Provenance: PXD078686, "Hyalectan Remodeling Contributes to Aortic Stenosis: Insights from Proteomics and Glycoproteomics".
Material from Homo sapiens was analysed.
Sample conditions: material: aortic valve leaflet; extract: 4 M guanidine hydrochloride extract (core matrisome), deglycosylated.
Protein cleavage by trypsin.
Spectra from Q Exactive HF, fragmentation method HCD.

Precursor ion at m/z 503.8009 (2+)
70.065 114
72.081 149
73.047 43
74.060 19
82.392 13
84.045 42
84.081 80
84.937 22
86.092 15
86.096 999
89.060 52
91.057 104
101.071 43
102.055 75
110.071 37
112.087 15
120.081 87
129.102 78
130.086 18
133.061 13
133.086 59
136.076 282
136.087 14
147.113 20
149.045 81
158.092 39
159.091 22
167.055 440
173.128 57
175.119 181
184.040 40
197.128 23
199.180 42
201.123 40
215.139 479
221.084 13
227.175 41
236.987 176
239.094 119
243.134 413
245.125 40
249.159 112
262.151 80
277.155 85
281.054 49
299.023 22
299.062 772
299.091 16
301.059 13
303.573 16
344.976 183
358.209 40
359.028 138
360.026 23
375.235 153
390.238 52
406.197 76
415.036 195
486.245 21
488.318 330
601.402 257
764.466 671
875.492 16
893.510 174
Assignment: LEYLLLSR
Probability correct: 99%
Alternatives: none
Calculated monoisotopic mass: 1005.5859 Da | Error: +1.4 ppm | Share of listed intensity explained: 59% | Bonds covered: 7 of 7 | From protein: Insulin-like growth factor-binding protein complex acid labile subunit (IGFALS, P35858) | Measured neutral mass: 1005.587 Da
Assignments:
immonium E-H2O	84.045
immonium L/I	86.096
immonium E	102.055
immonium R-NH3	112.087
immonium Y	136.076
y1-NH3	158.092
internal LS-CO	173.128
y1	175.119
internal LL-CO	199.180
internal LS	201.123
a2	215.139
internal LL	227.175
b2	243.134
y2-NH3	245.125
internal YL-CO	249.159
y2	262.151
internal YL	277.155
y3-NH3	358.209
y3	375.235
internal YLL	390.238
b3	406.197
y4	488.318
y5	601.402
y6	764.466
y7-H2O	875.492
y7	893.510